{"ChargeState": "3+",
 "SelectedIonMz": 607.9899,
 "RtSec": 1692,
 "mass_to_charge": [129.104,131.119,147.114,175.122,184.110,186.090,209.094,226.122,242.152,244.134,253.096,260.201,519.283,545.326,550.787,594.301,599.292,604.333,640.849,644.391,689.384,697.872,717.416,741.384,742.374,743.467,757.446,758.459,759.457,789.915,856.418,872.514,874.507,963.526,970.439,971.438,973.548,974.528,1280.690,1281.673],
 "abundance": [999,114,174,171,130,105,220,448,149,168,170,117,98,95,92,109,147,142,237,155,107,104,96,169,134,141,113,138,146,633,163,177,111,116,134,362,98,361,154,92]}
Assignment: DKPSNPSSHEVVAWIR
Confidence: high
Alternative assignments: none found
Molecular formula: C80H124N24O25
Theoretical neutral mass: 1820.9169 Da
Mass error: +17.0 ppm
Intensity explained: 35%
Bond coverage: 9 of 15
Protein: H/ACA ribonucleoprotein complex subunit DKC1 (DKC1, O60832)
Protein positions: 95-110
Organism: Homo sapiens
Neutral mass: 1820.948 Da
Residues whose order the peaks leave open: D1-K2, P6-H9, A13-I15
Peak labels:
- 789.915: y14²⁺
- 226.122: b2-H2O
- 640.849: y11²⁺
- 872.514: y7
- 175.122: y1
- 741.384: y13²⁺
- 244.134: b2
- 644.391: y5
- 1280.690: y11
- 743.467: y6
- 697.872: y12²⁺
- 545.326: y4

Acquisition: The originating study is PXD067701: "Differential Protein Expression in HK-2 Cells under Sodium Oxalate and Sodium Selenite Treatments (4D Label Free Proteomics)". This one is from Homo sapiens. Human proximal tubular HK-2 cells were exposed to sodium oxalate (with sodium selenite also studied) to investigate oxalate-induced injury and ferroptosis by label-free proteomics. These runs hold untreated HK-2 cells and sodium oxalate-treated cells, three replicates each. Sample conditions: strain: HK-2; material: cells; treatment: sodium oxalate. Proteolytic enzyme: trypsin. Precursors were fragmented using HCD; instrument: Q Exactive.